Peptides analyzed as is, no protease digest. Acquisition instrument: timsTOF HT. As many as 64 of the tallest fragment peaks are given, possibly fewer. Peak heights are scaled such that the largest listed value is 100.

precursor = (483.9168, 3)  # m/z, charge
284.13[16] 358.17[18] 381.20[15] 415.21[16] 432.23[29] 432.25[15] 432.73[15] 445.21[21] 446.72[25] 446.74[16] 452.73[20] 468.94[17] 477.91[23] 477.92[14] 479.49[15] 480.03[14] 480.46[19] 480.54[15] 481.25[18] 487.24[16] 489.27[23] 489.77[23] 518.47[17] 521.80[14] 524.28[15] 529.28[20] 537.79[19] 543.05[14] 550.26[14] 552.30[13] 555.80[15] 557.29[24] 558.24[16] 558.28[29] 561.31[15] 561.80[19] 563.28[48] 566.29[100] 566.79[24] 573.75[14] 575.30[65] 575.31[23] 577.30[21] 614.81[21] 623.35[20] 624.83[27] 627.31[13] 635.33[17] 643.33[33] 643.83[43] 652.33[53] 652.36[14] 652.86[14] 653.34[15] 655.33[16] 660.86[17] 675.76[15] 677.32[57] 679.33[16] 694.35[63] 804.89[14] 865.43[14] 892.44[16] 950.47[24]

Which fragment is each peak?
358.17 (y4), 445.21 (y5 +S), 558.28 (y6 +L), 432.23 (b3 +RQF), 563.28 (b4 +M), 677.32 (b5 +N), 892.44 (b7 +KS), 446.72 (b7^2), 575.30 (b10^2 +LSG), 652.33 (b12^2 +PG), 284.13 (y3-NH3), 627.31 (y7-H2O), 415.21 (b3-NH3), 537.79 (b9-H2O^2), 566.29 (b10-H2O^2), 566.79 (b10-NH3^2), 614.81 (b11-H2O^2), 643.33 (b12-H2O^2), 643.83 (b12-NH3^2), 477.91 (parent-H2O^3)

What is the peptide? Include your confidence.
RQFMNKSLSGPGQ
Reliability: confident, 99%
Other possibilities: nothing close

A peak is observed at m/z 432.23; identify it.
The peak at m/z 432.23 comes from b3, that is, the first 3 residues (RQF), charge 1+.

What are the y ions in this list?
y4, y5 and y6.

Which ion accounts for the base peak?
The identity of the m/z 566.29 peak is b10-H2O^2: the first 10 residues (RQFMNKSLSG), charge 2+ after loss of water.

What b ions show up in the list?
b3, b4, b5, b7, b10 and b12.